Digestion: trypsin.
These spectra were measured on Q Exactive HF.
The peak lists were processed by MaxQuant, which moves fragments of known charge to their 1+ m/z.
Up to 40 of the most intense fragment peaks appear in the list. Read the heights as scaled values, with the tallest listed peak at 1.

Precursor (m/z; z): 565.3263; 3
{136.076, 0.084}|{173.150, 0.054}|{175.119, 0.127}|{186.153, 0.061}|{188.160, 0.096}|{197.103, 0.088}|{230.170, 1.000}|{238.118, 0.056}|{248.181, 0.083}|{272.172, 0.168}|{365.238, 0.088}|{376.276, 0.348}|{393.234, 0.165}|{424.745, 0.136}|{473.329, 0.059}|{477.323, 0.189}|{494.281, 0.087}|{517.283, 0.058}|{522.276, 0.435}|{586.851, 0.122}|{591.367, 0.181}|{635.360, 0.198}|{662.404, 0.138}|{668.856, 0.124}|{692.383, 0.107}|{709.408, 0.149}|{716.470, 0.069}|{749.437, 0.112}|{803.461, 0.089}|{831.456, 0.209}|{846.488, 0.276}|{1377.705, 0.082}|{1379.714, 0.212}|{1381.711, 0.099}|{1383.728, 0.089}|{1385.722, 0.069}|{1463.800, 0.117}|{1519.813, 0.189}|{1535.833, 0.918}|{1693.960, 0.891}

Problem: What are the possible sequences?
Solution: [TMT6plex]-YELGRPSANTK[TMT6plex]
P(correct): 99%
Other candidates: none found

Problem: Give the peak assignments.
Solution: imm Y 136.076 | whole tag 230.170 | a1 365.238 | y1 376.276 | b1 393.234 | b5²⁺ 424.745 | y2 477.323 | a2 494.281 | b2 522.276 | y9²⁺ 586.851 | y3 591.367 | b3 635.360 | y4 662.404 | b4 692.383 | y5 749.437 | b5-NH3 831.456 | y6 846.488 | precursor 1693.960

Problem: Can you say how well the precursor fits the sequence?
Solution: Taking 565.3261 as the calculated m/z, the error equals +0.4 ppm.

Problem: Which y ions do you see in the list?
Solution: y1, y2, y3, y4, y5, y6 and y9.

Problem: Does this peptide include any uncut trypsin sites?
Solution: No missed sites.

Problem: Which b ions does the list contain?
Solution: b1, b2, b3, b4 and b5.